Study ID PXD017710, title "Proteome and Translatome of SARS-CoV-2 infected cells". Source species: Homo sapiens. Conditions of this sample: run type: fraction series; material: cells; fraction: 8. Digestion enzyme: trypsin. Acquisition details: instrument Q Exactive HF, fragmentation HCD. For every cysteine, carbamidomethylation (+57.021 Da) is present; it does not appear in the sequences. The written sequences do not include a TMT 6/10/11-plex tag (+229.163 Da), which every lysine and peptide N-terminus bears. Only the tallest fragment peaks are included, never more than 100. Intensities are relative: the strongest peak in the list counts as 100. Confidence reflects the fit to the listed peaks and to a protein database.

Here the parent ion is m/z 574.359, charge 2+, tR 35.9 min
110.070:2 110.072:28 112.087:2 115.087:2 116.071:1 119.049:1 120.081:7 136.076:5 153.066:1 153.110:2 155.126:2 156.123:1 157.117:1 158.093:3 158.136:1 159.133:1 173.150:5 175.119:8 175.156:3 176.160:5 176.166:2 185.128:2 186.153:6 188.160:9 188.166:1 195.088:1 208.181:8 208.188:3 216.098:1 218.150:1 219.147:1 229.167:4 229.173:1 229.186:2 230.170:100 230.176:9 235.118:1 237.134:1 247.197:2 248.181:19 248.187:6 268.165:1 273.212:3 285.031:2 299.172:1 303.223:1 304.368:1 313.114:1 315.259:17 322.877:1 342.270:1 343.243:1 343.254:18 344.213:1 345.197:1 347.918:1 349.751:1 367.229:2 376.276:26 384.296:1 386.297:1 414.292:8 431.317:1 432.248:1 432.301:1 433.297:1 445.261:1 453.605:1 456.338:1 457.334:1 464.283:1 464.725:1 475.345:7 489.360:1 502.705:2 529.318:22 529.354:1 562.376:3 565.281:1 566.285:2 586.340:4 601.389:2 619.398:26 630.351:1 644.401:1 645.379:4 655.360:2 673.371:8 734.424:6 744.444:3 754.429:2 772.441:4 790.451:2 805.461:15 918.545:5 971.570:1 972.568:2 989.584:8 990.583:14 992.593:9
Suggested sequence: IADGSVK (confidence 99%)
Matched intensity: 53%; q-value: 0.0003; Precursor neutral mass: 1146.703 Da
Annotation:
- 376.276: y1
- 475.345: y2
- 562.376: y3
- 619.398: y4
- 734.424: y5
- 805.461: y6
- 343.254: b1
- 414.292: b2
- 529.318: b3
- 586.340: b4
- 673.371: b5
- 772.441: b6
- 457.334: y2-H2O
- 601.389: y4-H2O
- 655.360: b5-H2O
- 754.429: b6-H2O
- 315.259: a1
- 386.297: a2
- 645.379: a5
- 744.444: a6
- 230.170: tag ion